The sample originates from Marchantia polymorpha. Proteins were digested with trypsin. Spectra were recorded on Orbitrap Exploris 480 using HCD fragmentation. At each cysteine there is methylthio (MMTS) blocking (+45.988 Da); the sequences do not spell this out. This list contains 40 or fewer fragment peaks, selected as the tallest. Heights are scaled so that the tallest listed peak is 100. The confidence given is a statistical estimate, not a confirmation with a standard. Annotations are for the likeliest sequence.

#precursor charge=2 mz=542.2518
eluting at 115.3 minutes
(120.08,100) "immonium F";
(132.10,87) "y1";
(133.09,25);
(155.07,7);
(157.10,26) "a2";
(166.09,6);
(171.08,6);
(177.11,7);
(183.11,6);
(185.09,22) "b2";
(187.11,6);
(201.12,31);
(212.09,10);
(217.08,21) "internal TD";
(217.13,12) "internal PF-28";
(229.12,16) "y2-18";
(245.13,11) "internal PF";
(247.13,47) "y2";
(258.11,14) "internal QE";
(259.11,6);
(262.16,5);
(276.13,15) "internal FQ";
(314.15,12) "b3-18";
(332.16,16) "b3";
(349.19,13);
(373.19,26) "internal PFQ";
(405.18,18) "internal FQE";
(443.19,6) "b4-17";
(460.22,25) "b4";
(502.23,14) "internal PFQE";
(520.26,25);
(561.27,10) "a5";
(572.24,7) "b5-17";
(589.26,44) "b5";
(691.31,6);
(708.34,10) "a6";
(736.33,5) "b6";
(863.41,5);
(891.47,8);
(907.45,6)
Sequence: SPFQEFTDL 99%
Elemental formula: C50H70N10O17
Calculated monoisotopic mass: 1082.4920 Da
Precursor mass error: -2.8 ppm
Bond coverage: 7 of 8
Measured neutral mass: 1082.489 Da
Cleavage: one end was not made by the enzyme